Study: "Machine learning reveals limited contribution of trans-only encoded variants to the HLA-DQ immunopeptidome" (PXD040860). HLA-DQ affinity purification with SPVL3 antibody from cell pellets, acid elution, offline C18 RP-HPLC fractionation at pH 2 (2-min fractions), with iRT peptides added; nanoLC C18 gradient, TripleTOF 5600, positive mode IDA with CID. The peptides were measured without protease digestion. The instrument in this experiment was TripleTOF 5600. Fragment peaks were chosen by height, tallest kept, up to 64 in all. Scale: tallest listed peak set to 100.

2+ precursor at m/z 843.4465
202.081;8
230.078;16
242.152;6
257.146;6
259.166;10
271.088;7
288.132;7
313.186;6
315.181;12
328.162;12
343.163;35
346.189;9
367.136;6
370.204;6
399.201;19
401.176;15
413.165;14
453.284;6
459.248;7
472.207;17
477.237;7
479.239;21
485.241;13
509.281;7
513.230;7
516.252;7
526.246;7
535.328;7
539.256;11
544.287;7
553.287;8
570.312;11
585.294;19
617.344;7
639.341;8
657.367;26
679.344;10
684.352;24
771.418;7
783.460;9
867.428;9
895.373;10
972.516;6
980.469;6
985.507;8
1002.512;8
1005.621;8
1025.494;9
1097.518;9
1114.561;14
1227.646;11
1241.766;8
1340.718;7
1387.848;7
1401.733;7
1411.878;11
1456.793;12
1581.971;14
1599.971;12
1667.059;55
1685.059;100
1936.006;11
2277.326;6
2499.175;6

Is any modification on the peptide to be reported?
Nope.

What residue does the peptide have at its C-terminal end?
Alanine, symbol A.

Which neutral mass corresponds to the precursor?
1684.878 Da, the result of (m/z minus 1.00728) times 2.

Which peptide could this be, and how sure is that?
* NDIELVSNSAALIQQA [99%]

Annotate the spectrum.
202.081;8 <a2>
230.078;16 <b2>
242.152;6 <n/a>
257.146;6 <n/a>
259.166;10 <n/a>
271.088;7 <n/a>
288.132;7 <n/a>
313.186;6 <n/a>
315.181;12 <n/a>
328.162;12 <y3-H2O>
343.163;35 <b3>
346.189;9 <n/a>
367.136;6 <n/a>
370.204;6 <n/a>
399.201;19 <n/a>
401.176;15 <n/a>
413.165;14 <n/a>
453.284;6 <n/a>
459.248;7 <y4>
472.207;17 <b4>
477.237;7 <n/a>
479.239;21 <n/a>
485.241;13 <n/a>
509.281;7 <n/a>
513.230;7 <n/a>
516.252;7 <n/a>
526.246;7 <n/a>
535.328;7 <n/a>
539.256;11 <n/a>
544.287;7 <n/a>
553.287;8 <n/a>
570.312;11 <n/a>
585.294;19 <b5>
617.344;7 <n/a>
639.341;8 <n/a>
657.367;26 <n/a>
679.344;10 <n/a>
684.352;24 <b6>
771.418;7 <b7>
783.460;9 <y8-H2O>
867.428;9 <b8-H2O>
895.373;10 <n/a>
972.516;6 <n/a>
980.469;6 <n/a>
985.507;8 <y10-NH3>
1002.512;8 <y10>
1005.621;8 <n/a>
1025.494;9 <b10-H2O>
1097.518;9 <b11-NH3>
1114.561;14 <b11>
1227.646;11 <b12>
1241.766;8 <n/a>
1340.718;7 <b13>
1387.848;7 <n/a>
1401.733;7 <n/a>
1411.878;11 <n/a>
1456.793;12 <y14>
1581.971;14 <n/a>
1599.971;12 <n/a>
1667.059;55 <n/a>
1685.059;100 <n/a>
1936.006;11 <n/a>
2277.326;6 <n/a>
2499.175;6 <n/a>